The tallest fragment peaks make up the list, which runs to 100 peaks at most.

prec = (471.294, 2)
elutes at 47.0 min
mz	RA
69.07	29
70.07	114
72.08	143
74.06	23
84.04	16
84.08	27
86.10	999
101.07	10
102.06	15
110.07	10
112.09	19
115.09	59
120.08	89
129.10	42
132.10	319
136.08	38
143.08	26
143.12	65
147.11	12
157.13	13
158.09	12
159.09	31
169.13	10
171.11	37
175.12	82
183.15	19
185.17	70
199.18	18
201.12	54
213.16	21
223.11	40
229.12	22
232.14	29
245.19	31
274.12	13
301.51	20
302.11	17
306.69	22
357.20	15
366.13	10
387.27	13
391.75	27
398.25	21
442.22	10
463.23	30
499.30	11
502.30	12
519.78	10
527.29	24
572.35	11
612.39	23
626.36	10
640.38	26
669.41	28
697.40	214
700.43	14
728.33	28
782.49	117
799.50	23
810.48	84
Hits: {"AAVRELGLI": "99%"}
Chemical formula: C42H76N12O12 | Calculated mass: 940.5706 Da | Bonds covered: 7 of 8 | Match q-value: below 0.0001 | Measured neutral mass: 940.573 Da
Marked peaks:
132.10: y1 +I
245.19: y2 +L
700.43: y6
799.50: y7 +V
143.08: b2 +AA
398.25: b4 +VR
527.29: b5 +E
640.38: b6 +L
697.40: b7 +G
810.48: b8 +L
115.09: a2
499.30: a5
612.39: a6
669.41: a7
782.49: a8
143.12: AV-CO internal
171.11: AV internal
72.08: imm. V
84.04: imm. E-H2O
86.10: imm. L/I
102.06: imm. E
112.09: imm. R-NH3

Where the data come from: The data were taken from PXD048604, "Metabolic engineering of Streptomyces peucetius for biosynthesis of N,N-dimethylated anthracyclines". The sample under study is from Streptomyces peucetius subsp. caesius. Digestion enzyme: trypsin. The fragmentation method was HCD, and the measurements were made on Q Exactive HF.